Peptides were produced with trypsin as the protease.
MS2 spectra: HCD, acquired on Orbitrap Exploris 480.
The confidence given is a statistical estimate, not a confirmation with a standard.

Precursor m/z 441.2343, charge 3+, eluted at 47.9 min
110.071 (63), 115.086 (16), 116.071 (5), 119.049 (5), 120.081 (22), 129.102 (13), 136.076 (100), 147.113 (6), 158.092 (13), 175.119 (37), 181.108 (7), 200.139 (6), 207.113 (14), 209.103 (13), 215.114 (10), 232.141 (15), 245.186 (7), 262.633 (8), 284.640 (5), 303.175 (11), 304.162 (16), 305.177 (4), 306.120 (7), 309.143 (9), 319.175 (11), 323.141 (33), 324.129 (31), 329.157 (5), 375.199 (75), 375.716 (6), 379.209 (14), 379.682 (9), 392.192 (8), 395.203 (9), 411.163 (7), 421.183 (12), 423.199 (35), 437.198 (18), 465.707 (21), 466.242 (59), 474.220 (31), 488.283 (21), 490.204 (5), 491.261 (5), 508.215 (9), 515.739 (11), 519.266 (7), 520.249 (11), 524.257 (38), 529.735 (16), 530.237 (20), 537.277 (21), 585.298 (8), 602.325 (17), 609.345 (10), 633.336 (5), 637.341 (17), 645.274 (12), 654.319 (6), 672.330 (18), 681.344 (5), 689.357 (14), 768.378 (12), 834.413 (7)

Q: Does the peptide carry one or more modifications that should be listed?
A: The answer is no.

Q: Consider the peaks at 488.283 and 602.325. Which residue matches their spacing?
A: It works out to 114.042, which fits asparagine (N) (residue mass 114.043).

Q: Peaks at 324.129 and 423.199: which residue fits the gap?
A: The residue mass of valine (V) is 99.068, which matches the gap of 99.070.

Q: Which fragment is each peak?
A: 175.119 [y1] | 304.162 [y2] | 375.199 [y3] | 488.283 [y4] | 602.325 [y5] | 689.357 [y6] | 379.209 [y10 3+] | 324.129 [b3] | 423.199 [b4] | 520.249 [b5] | 633.336 [b6] | 834.413 [b8] | 158.092 [y1-NH3] | 585.298 [y5-NH3] | 672.330 [y6-NH3] | 306.120 [b3-H2O] | 395.203 [a4] | 110.071 [imm(H)]

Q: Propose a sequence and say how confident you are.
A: GEHVPLSNIAER
Probability correct: 0.99
Lower-ranked matches: none found